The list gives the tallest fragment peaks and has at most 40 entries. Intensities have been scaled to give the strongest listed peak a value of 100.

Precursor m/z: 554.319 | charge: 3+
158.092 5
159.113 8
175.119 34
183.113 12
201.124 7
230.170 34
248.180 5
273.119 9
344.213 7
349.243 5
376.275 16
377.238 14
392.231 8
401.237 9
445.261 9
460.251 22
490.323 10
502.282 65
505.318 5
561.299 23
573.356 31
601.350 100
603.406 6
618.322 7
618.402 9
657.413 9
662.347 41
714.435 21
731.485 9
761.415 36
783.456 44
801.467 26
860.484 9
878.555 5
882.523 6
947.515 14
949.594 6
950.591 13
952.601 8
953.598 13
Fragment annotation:
175.12 y1+ +R
460.25 y4+ +GLD
561.30 y5+ +T
662.35 y6+ +T
761.42 y7+ +V
860.48 y8+ +V
947.52 y9+ +S
344.21 b1+ +[TMT6plex]-N
445.26 b2+ +T
502.28 b3+ +G
601.35 b4+ +V
714.44 b5+ +I
801.47 b6+ +S
158.09 y1-NH3+
273.12 y2-NH3+
783.46 b6-H2O+
882.52 b7-H2O+
573.36 a4+
183.11 internal IS-H2O
201.12 internal IS
401.24 internal VVTT
230.17 whole tag
Leading candidate: [TMT6plex]-NTGVISVVTTGLDR 99%
PTMs: a TMT 6/10/11-plex tag on the N-terminus
Calculated mass: 1659.9358 Da
Bonds covered: 11 of 13
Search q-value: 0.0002
Species: Homo sapiens
Measured neutral mass: 1659.935 Da
Order not fixed by the main ion series: G11-D13

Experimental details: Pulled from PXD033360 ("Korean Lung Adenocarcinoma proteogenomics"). The sample was taken from Homo sapiens. Protein cleavage by trypsin. Mass spectrometer: Q Exactive. Fragmentation method: HCD.